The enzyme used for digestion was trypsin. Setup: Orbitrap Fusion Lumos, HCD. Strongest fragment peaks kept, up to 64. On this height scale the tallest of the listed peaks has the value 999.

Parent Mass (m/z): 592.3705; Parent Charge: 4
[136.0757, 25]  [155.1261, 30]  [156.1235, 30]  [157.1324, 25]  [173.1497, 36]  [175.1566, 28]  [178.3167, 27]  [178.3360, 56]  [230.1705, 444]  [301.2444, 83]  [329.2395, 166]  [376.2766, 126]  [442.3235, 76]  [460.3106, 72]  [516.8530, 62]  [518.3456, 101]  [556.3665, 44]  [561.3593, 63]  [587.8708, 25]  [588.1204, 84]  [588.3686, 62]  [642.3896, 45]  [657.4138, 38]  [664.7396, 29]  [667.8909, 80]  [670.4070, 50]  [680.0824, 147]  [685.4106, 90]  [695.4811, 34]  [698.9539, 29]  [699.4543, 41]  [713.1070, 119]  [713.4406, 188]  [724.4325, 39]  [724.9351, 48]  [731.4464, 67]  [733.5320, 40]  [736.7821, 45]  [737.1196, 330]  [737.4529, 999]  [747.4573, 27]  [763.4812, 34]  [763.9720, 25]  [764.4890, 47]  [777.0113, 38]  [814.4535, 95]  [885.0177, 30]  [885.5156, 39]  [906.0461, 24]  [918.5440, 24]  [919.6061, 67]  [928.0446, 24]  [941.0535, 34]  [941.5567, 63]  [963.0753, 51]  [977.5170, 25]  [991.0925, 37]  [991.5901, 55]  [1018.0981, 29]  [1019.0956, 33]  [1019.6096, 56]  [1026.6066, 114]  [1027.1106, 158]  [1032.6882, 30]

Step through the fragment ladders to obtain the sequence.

A neutral mass of 2365.453 Da follows from the precursor at m/z 592.3705 with charge 4+.

y series, read from the C-terminus, starting from water plus a proton (19.018):
y1 376.2766: +357.2588 = K(+229.16)
y2 733.5320: +357.2554 = K(+229.16)
y3 919.6061: +186.0741 = W
Interval from the last y ion to the full peptide (MH+): 1446.85 = an unresolved gap

Here is the b series, read from the N-terminus and starting from a proton (1.007):
b1 329.2395: +328.2322 = V with the terminal +229.16
b2 442.3235: +113.0840 = L/I
b3 556.3665: +114.0430 = N
b4 685.4106: +129.0441 = E
b5 814.4535: +129.0429 = E
b6 977.5170: +163.0635 = Y

Given the precursor mass, the b ion at 977.5170 and the y ion at 919.6061 break bonds that are 470.34 apart: possibly K(+229.16) + L/I

Result: [+229.1629]-VLNEEY<gap 470.34>WK[+229.1629]K[+229.1629], incomplete where a mass is shown. I and L are not distinguished.

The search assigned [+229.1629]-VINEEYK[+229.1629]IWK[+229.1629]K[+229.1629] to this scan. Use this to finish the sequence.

K[+229.1629]I weighs 470.342, for the gap of 470.34.
Peptide mass: 2365.454 Da (calculated).

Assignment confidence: very high, 99%
Fragment ions: 230.17 [tag ion], 329.24 [b1], 680.08 [y10^3+], 376.28 [y1], 518.35 [y6^3+], 814.45 [b5], 685.41 [b4], 588.12 [parent-17^4+], 301.24 [a1], 667.89 [b7^2+], 442.32 [b2], 460.31 [y3^2+], 919.61 [y3], 561.36 [y7^3+], 516.85 [y4^2+], 588.37 [parent-17^4+ 13C], 963.08 [y9^2+], 724.94 [b8^2+ 13C], 642.39 [y9^3+], 556.37 [b3], 733.53 [y2], 724.43 [b8^2+], 657.41 [a4], 777.01 [y6^2+], 695.48 [y5^2+], 587.87 [parent-18^4+], 977.52 [b6], 136.08 [Imm-Y]